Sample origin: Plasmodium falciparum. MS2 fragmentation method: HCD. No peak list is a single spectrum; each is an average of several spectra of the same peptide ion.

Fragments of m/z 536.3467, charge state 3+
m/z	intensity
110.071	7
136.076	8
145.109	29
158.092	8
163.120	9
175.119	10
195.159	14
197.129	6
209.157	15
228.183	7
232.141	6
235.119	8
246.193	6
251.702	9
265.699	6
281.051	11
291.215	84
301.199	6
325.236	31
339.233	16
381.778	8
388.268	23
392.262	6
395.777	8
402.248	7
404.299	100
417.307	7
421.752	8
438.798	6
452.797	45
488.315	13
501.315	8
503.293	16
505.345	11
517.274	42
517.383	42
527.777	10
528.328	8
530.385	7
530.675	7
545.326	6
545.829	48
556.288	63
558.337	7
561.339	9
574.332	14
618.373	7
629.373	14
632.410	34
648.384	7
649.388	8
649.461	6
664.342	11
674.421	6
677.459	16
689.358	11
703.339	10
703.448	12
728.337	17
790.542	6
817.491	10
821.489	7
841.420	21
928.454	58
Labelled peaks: 404.299 = y(2), 291.215 = y(1), 545.829 = b(7)^2+, 452.797 = b(5)^2+, 517.383 = y(3), 632.410 = y(4), 145.109 = cleaved tag, 339.233 = b(3)^2+, 677.459 = b(3), 209.157 = b(1)^2+, 488.315 = b(6)^2+, 703.448 = y(5), 817.491 = y(6), 395.777 = b(4)^2+, 417.307 = b(1), 530.385 = b(2), 530.675 = precursor-NH3^3+, 790.542 = b(4), 649.461 = a(3), 265.699 = b(2)^2+
Best match: [+144.1021]-K[+144.1021]LFLNADILK[+144.1021] (0.99)
Explained intensity: 47%